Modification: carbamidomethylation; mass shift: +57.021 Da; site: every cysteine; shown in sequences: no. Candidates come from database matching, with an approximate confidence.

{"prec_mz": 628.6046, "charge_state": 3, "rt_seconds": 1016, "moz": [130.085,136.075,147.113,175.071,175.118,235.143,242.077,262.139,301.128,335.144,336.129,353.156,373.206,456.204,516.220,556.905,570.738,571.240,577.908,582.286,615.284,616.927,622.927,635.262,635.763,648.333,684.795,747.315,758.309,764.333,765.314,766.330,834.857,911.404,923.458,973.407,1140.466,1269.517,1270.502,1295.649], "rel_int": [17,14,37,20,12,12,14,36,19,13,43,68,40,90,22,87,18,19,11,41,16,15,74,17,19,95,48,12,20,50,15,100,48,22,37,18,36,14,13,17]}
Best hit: TNHYVEGGDFGCREDK [99%]
Mods: only the fixed ones; Theoretical neutral mass: 1882.7904 Da; Precursor mass error: +0.8 ppm; Explained intensity: 72%; Bonds covered: 10 of 15; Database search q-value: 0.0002; Order taken from the database: T1-N2, G7-D9, G11-R13
Identified fragments:
y13++	766.330
y7++	456.204
y14+++	556.905
prec-NH3+++	622.927
b3+	353.156
y6+	764.333
y12++	684.795
y14++	834.857
b3-NH3+	336.129
y1+	147.113
y2+	262.139
y10+	1140.466
b4+	516.220
y7+	911.404
y11++ iso1	635.763
int(HY)	301.128
y10++ iso1	571.240
b9+	973.407
y10++	570.738
y11++	635.262
y1-NH3+	130.085
b5+	615.284
y11+	1269.517
immonium Y	136.075
b3-H2O+	335.144
b13++	747.315

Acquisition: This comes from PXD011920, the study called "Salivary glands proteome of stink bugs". Salivary glands of four mature females per species dissected, sonicated in extraction buffer, centrifuged; reduced, alkylated, 2D Clean-Up Kit, in-solution trypsin digestion; nanoLC-ESI Q Exactive Plus, positive mode. Sample details: material: salivary glands (mature females); extract: soluble protein, trypsin digest. Enzyme used for proteolysis: trypsin. Mass spectrometer used: Q Exactive Plus.